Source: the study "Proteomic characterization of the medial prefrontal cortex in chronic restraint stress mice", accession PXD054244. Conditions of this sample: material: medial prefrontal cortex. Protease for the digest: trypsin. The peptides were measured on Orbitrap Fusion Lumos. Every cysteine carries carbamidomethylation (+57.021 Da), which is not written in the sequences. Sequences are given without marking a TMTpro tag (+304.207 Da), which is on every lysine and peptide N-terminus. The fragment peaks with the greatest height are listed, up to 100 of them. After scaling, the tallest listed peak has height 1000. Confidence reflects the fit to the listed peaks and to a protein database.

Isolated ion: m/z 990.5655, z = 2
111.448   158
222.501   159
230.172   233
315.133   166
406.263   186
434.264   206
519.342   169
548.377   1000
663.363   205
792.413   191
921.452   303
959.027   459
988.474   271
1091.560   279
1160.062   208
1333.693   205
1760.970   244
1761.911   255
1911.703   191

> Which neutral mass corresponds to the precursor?
1979.116 Da, found by subtracting 1.00728 from the m/z and multiplying the difference by 2.

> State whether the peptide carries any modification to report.
None.

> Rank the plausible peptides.
#1 ETQEELGLEVPK - high

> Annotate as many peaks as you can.
548.377  y2+
921.452  b5+
1091.560  b7+
434.264  b1+
1333.693  b9+
663.363  b3+
792.413  b4+
406.263  a1+

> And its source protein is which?
Mitochondrial coenzyme A diphosphatase NUDT8 (Nudt8, Q9CR24), residues 85 to 96.

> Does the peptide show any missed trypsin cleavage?
Zero missed sites.

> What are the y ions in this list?
y2.

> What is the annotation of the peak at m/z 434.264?
m/z 434.264 represents b1+, namely the first residue (E), charge 1+.